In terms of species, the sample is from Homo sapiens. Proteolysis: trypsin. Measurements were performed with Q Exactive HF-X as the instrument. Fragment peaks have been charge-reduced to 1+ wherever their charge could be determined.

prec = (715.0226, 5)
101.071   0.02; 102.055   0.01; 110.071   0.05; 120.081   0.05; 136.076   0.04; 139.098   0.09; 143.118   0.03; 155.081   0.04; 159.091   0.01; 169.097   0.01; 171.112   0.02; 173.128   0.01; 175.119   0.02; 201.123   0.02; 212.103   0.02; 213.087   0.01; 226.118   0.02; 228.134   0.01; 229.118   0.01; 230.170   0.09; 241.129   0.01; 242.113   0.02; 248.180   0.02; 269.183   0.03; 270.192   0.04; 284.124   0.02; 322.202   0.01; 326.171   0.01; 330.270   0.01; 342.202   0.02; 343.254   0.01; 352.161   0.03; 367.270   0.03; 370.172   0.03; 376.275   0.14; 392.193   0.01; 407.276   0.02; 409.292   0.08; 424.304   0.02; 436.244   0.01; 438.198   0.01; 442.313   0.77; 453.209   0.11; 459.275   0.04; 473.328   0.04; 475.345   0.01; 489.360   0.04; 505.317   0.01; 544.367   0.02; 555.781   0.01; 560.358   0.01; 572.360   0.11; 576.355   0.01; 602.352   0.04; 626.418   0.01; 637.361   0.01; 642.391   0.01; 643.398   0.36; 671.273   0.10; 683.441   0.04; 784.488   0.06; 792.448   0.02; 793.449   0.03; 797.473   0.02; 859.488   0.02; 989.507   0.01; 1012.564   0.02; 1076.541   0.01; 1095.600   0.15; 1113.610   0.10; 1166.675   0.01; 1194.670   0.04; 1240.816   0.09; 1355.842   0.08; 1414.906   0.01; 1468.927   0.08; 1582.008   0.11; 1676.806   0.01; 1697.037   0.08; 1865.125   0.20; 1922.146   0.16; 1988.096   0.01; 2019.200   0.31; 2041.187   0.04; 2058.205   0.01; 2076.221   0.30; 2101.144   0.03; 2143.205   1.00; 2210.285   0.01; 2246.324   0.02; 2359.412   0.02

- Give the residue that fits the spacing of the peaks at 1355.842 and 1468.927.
  Taking the difference yields 113.085, in agreement with leucine or isoleucine (L/I), residue mass 113.084.

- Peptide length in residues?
  Number of residues: 29.

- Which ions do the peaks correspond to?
  - Q immonium, 101.071
- H immonium, 110.071
- internal LG-CO, 143.118
- internal PG, 155.081
- internal AP, 169.097
- internal LG, 171.112
- internal TV-CO, 173.128
- internal TV, 201.123
- internal GPG, 212.103
- internal APG, 226.118
- internal GIG, 228.134
- internal DL, 229.118
- whole tag, 230.170
- internal PGS, 242.113
- internal PAD, 284.124
- internal DLI, 342.202
- internal PGSQ, 370.172
- y1, 376.275
- internal PGPAD, 438.198
- b2, 459.275
- y2, 489.360
- a3, 544.367
- b3, 572.360
- y3, 626.418
- b4, 643.398
- y4, 683.441
- y5, 784.488
- b6, 797.473
- b8, 1012.564
- b9-H2O, 1095.600
- b9, 1113.610
- b10-H2O, 1194.670
- y7, 1240.816
- y8, 1355.842
- y9, 1468.927
- y10, 1582.008
- y11, 1697.037
- y13, 1865.125
- y14, 1922.146
- y15, 2019.200
- y16-H2O, 2058.205
- y16, 2076.221
- y18, 2246.324
- y19, 2359.412

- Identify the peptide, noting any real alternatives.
  [TMT6plex]-TQIAPGSQTVLGIGPGPADLIDK[TMT6plex]VTGHLK[TMT6plex] 99%

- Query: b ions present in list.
  b2, b3, b4, b6, b8 and b9.

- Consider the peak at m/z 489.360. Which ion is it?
  m/z: 489.360 | Ion: y2 | Description: the last 2 residues (LK), charge 1+

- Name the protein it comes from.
  Peptidyl-tRNA hydrolase 2, mitochondrial (PTRH2, Q9Y3E5), residues 149 to 177.

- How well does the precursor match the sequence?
  theoretical_mz=715.0223; error=+0.4 ppm.